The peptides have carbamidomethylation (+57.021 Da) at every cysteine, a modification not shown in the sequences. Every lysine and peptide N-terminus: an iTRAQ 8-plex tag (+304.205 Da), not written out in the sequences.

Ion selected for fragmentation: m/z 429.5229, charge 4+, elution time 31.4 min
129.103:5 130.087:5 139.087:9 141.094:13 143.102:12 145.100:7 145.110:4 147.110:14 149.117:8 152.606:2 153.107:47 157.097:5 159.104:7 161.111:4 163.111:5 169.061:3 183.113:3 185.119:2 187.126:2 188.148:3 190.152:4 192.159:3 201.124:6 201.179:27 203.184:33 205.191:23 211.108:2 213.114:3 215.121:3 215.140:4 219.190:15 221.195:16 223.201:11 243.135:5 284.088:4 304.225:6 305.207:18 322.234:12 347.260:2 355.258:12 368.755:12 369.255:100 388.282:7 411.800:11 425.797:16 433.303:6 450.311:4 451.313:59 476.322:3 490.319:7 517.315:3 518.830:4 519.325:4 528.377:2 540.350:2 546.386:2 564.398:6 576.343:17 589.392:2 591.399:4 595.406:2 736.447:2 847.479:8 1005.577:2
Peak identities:
  305.21 cleaved tag
  369.26 b1^2+
  425.80 b2^2+
  433.30 y1-H2O
  451.31 y1
  490.32 b3^2+
  518.83 b4^2+
  546.39 y2-H2O
  564.40 y2
  576.34 b5^2+
  736.45 y4
  847.48 y5-H2O
Candidate sequences:
#1 KLEGDLK, less likely
#2 KLEGDIK, less likely
#3 KIEGDLK, less likely
Mass alone cannot separate the I and L versions.
Measured neutral mass: 1714.062 Da

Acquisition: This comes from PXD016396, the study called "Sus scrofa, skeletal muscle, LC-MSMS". Sample origin: Sus scrofa domesticus. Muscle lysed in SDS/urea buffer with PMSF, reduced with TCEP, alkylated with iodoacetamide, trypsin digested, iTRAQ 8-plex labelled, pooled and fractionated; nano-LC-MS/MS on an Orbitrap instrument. Recorded for this sample: run type: fraction series; strain: Duroc x Landrace x Large White crossbred; material: longissimus dorsi skeletal muscle; multiplexed diets: control (1.31% lysine), lysine deficiency (0.83% lysine), lysine rescue, pooled reference; fraction: 10. The sample was digested using trypsin. Mass spectrometer Orbitrap Fusion, fragmentation HCD.